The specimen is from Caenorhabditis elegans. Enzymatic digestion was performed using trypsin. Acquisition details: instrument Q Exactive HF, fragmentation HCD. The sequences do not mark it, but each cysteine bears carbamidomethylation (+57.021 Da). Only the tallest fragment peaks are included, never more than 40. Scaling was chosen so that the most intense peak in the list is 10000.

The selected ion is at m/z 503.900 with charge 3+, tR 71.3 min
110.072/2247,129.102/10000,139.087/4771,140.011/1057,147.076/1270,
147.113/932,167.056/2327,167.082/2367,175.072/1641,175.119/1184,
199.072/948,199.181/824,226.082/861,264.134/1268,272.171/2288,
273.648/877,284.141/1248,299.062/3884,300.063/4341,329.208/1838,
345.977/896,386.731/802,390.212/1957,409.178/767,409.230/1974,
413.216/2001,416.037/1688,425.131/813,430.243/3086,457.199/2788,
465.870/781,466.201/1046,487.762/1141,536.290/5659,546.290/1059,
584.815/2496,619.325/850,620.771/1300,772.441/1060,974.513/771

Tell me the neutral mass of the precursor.
That works out to 1508.678 Da: (m/z − 1.00728) × 3.

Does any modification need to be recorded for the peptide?
Yes, as follows: phosphorylation on S3.

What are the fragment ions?
* 175.12 = y1 +R
* 272.17 = y2 +P
* 409.23 = y3 +H
* 546.29 = y4 +H
* 273.65 = y4(2+)
* 386.73 = y6(2+) +LL
* 974.51 = y8 +SD
* 487.76 = y8(2+)
* 536.29 = y9(2+) +P
* 584.82 = y10(2+) +P
* 390.21 = y10(3+)
* 175.07 = b2 +SS
* 619.33 = y11-H3PO4(2+)
* 147.08 = a2
* 110.07 = Imm-H

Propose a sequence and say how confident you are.
1) SSS[+79.9663]PPSDLLHHPR	0.99